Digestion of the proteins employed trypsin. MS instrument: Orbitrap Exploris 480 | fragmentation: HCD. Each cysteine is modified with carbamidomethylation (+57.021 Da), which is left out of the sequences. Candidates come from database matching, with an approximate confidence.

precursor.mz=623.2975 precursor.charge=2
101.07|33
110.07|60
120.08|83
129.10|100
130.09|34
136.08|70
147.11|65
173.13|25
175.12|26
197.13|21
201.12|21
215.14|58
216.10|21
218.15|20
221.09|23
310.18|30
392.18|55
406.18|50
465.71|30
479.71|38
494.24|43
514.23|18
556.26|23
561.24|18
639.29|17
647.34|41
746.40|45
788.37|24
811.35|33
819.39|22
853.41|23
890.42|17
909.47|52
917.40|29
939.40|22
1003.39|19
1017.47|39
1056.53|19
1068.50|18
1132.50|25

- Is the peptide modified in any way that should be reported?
  Yes, this peptide carries oxidation on M5 and oxidation on M6.

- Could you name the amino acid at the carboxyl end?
  K, lysine.

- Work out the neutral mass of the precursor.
  Multiplying (m/z − 1.00728) by 2 gives a neutral mass of 1244.580 Da.

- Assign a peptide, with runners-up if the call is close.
  ISQEM(ox)M(ox)ALYK 0.99

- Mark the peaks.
  101.07 [imm. Q]; 129.10 [y1-H2O]; 130.09 [y1-NH3]; 136.08 [imm. Y]; 147.11 [y1]; 173.13 [a2]; 201.12 [b2]; 310.18 [y2]; 514.23 [y8-H2O 2+]; 788.37 [y6]; 853.41 [y7-CH4SO]; 917.40 [y7]; 1068.50 [y9-CH4SO]; 1132.50 [y9]
Probably mixed in: YGAHGTSHFYVTQEAAK [z=3] - 218.15 [y2]; 221.09 [b2]; 647.34 [y6]; 746.40 [y7]; 811.35 [b8]; 909.47 [y8]; 1056.53 [y9]